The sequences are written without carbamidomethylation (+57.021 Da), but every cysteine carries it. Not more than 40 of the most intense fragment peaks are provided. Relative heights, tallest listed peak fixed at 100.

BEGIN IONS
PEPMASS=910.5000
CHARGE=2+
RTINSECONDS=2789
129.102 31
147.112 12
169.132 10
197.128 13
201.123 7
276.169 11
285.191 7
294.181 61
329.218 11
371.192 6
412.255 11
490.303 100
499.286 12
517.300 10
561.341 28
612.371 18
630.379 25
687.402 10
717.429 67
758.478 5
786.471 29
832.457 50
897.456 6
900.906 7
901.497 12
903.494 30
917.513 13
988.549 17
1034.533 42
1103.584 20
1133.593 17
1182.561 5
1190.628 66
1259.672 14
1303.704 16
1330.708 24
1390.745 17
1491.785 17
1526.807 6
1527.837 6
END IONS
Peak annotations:
m/z 129.10: y1-H2O
m/z 147.11: y1
m/z 169.13: internal PV-CO
m/z 197.13: internal PV
m/z 201.12: internal TV
m/z 276.17: y2-H2O
m/z 294.18: y2
m/z 329.22: b3
m/z 412.26: b4-H2O
m/z 490.30: y4
m/z 499.29: b5-H2O
m/z 517.30: b5
m/z 561.34: y5
m/z 612.37: b6-H2O
m/z 630.38: b6
m/z 687.40: b7
m/z 717.43: y7
m/z 758.48: a8
m/z 786.47: b8
m/z 832.46: y8
m/z 901.50: prec-H2O 2+
m/z 903.49: y9
m/z 917.51: b9
m/z 988.55: b10
m/z 1034.53: y10
m/z 1103.58: b11
m/z 1133.59: y11
m/z 1190.63: y12
m/z 1259.67: b13
m/z 1303.70: y13
m/z 1330.71: b14
m/z 1390.75: y14
m/z 1491.79: y15
m/z 1526.81: b16
Peptide matches:
#1 KTVTSLGVMADGVAPVFK (confidence 99%)
Modified residues: none
Chemical formula: C82H138N20O24S
Calculated monoisotopic mass: 1818.9914 Da
Precursor error: -3.2 ppm
Intensity explained: 96%
Source protein: WW domain-binding protein 4 (WBP4, O75554)
Location: 340-357
Precursor neutral mass: 1818.985 Da
Stretches of unproven order: K1-V3, G12-V13, P15-V16

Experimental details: The origin of the sample is Homo sapiens. Fragmented by HCD.